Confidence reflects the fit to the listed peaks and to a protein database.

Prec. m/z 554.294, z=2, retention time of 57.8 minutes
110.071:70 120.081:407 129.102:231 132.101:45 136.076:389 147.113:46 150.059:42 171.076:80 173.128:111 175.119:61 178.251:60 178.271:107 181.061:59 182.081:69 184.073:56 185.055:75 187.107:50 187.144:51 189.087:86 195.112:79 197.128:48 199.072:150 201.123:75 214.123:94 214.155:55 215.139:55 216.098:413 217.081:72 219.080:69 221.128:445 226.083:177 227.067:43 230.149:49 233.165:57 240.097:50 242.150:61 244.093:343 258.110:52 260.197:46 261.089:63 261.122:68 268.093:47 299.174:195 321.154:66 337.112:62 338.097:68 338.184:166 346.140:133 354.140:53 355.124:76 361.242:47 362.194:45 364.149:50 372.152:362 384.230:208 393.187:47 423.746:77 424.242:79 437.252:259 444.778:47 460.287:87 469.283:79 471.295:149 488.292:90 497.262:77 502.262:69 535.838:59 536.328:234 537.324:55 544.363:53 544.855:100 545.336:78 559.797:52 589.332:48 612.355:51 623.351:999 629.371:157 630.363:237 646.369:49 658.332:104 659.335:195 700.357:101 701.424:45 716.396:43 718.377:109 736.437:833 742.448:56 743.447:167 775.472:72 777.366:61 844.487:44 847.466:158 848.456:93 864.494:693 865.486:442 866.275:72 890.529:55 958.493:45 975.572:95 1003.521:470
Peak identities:
  136.076 Y immonium
  173.128 int. LS-CO
  182.081 y1
  187.107 int. SV
  201.123 int. LS
  214.155 int. QL-CO
  216.098 a2
  226.083 b2-H2O
  227.067 b2-NH3
  240.097 int. EQ-H2O
  242.150 int. QL
  244.093 b2
  258.110 int. EQ
  321.154 y2-NH3
  338.184 y2
  354.140 b3-H2O
  355.124 b3-NH3
  372.152 b3
  423.746 y7-H2O^2+
  424.242 y7-NH3^2+
  437.252 y3
  623.351 y5
  736.437 y6
  847.466 y7-NH3
  864.494 y7
Putative IDs:
1) NEQLSVVRY (0.99)
Modifications: none; Molecular formula: C48H78N14O16; Intensity explained: 43%; Cleavages seen: 6 of 8; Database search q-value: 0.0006; Protein: Echinoderm microtubule-associated protein-like 3 (EML3, Q32P44); Position in protein: 680-688; Organism: Homo sapiens; Precursor neutral mass: 1106.573 Da; Order not shown by the fragments: N1-E2, S5-V6

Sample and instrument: The origin of the sample is Homo sapiens. Experimental condition: clinical group: acute myeloid leukemia; extract: HLA-bound peptides (immunoprecipitation). Enzyme: none (no digestion step). Precursor fragmentation: HCD.